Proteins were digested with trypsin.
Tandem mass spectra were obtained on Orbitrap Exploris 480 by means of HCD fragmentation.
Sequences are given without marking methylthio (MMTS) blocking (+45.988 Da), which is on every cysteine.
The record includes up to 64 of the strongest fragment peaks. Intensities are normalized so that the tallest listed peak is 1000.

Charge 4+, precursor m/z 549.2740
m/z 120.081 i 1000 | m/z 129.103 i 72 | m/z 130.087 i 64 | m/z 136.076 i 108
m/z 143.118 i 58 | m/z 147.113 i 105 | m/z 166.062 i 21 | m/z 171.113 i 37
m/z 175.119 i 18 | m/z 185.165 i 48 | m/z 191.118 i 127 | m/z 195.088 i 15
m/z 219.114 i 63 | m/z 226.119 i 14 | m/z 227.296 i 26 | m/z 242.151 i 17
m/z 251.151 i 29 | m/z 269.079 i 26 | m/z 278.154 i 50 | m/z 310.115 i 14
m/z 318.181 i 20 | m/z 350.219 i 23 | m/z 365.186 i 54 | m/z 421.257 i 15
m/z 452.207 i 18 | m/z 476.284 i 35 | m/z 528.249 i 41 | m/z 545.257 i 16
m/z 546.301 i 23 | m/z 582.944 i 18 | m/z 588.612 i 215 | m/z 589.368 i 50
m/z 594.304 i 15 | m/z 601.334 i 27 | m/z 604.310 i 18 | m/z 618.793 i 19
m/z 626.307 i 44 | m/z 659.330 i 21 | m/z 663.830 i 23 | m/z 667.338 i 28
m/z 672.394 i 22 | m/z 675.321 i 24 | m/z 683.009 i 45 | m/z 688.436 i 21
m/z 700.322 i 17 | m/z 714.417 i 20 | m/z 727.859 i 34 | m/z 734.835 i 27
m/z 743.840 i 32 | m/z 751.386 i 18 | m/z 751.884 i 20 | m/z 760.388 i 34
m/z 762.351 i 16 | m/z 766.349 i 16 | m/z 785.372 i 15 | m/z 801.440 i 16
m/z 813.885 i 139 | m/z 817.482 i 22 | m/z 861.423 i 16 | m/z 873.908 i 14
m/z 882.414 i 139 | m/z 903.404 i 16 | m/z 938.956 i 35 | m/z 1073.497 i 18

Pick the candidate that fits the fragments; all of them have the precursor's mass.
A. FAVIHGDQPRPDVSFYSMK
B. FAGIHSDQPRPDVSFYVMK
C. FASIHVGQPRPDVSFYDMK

FAVIHGDQPRPDVSFYSMK, candidate A. b and y ions matched: 22 for A, 5 for B and 5 for C.

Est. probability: 0.99
Identified fragments:
147.113: y1 +K
278.154: y2 +M
365.186: y3 +S
528.249: y4 +Y
675.321: y5 +F
762.351: y6 +S
861.423: y7 +V
1073.497: y9 +PD
663.830: y11^2 +PR
727.859: y12^2 +Q
785.372: y13^2 +D
813.885: y14^2 +G
882.414: y15^2 +H
588.612: y15^3
938.956: y16^2 +I
626.307: y16^3
659.330: y17^3 +V
683.009: y18^3 +A
219.114: b2 +FA
318.181: b3 +V
667.338: b12^2
760.388: b14^2 +VS
129.103: y1-H2O
130.087: y1-NH3
873.908: y15-NH3^2
751.386: b14-H2O^2
191.118: a2
143.118: AV-CO internal
171.113: AV internal
195.088: HG internal
226.119: QP internal
251.151: IH internal
310.115: HGD internal
350.219: VIH internal
421.257: AVIH internal
120.081: imm F
136.076: imm Y
751.884: b14-H2O^2 M+1